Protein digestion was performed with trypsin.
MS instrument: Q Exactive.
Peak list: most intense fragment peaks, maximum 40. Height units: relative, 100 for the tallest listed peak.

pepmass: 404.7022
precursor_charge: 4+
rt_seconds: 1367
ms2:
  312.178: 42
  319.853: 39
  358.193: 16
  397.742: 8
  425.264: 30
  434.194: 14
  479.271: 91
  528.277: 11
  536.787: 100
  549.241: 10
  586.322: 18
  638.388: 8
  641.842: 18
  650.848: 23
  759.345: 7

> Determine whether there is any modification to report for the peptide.
Nope.

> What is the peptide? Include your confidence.
1) EGEEVDYRNVLHR - 0.99

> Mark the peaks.
y8 2+ 536.787, y7 2+ 479.271, y2 312.178, y7 3+ 319.853, y3 425.264, y10 2+ 650.848, y9 2+ 586.322, y10-H2O 2+ 641.842, y8 3+ 358.193, y8-NH3 2+ 528.277, int(DYRN) 549.241, y6 2+ 397.742

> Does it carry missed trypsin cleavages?
The number of missed sites is 1: after R8.